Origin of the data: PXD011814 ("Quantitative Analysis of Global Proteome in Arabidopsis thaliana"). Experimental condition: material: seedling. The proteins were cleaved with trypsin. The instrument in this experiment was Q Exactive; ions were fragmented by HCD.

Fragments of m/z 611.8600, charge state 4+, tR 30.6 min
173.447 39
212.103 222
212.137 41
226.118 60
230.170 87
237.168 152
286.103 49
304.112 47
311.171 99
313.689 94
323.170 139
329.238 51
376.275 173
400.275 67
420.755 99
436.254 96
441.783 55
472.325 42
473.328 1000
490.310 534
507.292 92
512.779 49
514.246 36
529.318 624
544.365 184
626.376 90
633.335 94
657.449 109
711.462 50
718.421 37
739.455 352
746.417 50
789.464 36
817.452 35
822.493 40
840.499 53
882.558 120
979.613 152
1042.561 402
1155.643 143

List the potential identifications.
(+229.16)-VAEPLTSDLPNVPPQLAPK(+229.16) (very high, 99%)

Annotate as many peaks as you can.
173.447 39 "unassigned"
212.103 222 "PN internal"
212.137 41 "unassigned"
226.118 60 "PQ internal"
230.170 87 "tag ion"
237.168 152 "y2++"
286.103 49 "TSD-H2O internal"
304.112 47 "TSD internal"
311.171 99 "PNV internal"
313.689 94 "unassigned"
323.170 139 "PPQ internal"
329.238 51 "b1"
376.275 173 "y1"
400.275 67 "b2"
420.755 99 "unassigned"
436.254 96 "PPQL internal"
441.783 55 "y6++"
472.325 42 "unassigned"
473.328 1000 "y2"
490.310 534 "y7++"
507.292 92 "PPQLA internal"
512.779 49 "unassigned"
514.246 36 "PLTSD internal"
529.318 624 "b3"
544.365 184 "y3"
626.376 90 "b4"
633.335 94 "PNVPPQ internal"
657.449 109 "y4"
711.462 50 "a5"
718.421 37 "unassigned"
739.455 352 "b5"
746.417 50 "unassigned"
789.464 36 "unassigned"
817.452 35 "unassigned"
822.493 40 "b6-H2O"
840.499 53 "b6"
882.558 120 "y6"
979.613 152 "y7"
1042.561 402 "b8"
1155.643 143 "b9"

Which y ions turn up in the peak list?
y1, y2, y3, y4, y6 and y7.

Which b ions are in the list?
b1, b2, b3, b4, b5, b6, b8 and b9.

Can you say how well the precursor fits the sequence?
Compared with the calculated m/z (611.8596), the error amounts to +0.7 ppm.

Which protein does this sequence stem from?
Probable mitochondrial-processing peptidase subunit alpha-1, mitochondrial (MPPalpha1, Q9ZU25), residues 273 to 291 (shared; other genes: 2).